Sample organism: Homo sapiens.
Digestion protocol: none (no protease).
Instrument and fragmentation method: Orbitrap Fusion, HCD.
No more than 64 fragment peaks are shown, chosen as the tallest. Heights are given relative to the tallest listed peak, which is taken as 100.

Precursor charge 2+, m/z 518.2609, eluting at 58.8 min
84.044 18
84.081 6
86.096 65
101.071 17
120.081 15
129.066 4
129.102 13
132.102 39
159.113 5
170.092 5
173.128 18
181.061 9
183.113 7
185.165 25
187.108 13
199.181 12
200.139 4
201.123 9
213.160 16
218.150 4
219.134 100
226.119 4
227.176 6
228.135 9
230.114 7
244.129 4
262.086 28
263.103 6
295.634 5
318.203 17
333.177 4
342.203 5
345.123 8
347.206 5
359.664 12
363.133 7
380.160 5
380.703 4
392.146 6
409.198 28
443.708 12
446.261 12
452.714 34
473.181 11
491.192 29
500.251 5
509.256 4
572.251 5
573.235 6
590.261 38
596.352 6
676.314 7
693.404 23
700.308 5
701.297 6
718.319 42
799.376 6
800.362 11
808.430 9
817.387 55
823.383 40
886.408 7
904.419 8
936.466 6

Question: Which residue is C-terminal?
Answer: L/I = leucine or isoleucine.

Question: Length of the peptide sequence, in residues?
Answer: A total of 9 residues.

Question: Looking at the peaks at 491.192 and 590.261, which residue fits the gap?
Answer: The two peaks differ by 99.069; this matches valine (V), residue mass 99.068.

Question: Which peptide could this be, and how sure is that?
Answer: {"NM(+15.99)TQVQVSL": 0.99}

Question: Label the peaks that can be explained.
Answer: {"imm(Q-NH3)": 84.044, "imm(L/I)": 86.096, "imm(Q)": 101.071, "y1": 132.102, "int(VS-CO)": 159.113, "int(VS)": 187.108, "int(QV-CO)": 200.139, "y2-H2O": 201.123, "y2": 219.134, "int(QV)": 228.135, "int(TQ)": 230.114, "b2": 262.086, "y3": 318.203, "b3-H2O": 345.123, "b3": 363.133, "y4": 446.261, "b4-H2O": 473.181, "b4": 491.192, "precursor-H2O^2": 509.256, "b5-H2O": 572.251, "b5-NH3": 573.235, "b5": 590.261, "b6-H2O": 700.308, "b6-NH3": 701.297, "b6": 718.319, "b7-H2O": 799.376, "b7-NH3": 800.362, "b7": 817.387, "b8-H2O": 886.408, "b8": 904.419}
Probably mixed in: VLFDEVDKA, charge 2, m/z 518.27; its peaks: b2 213.160, y2 218.150, y3 333.177, y6 676.314, y7 823.383, y8 936.466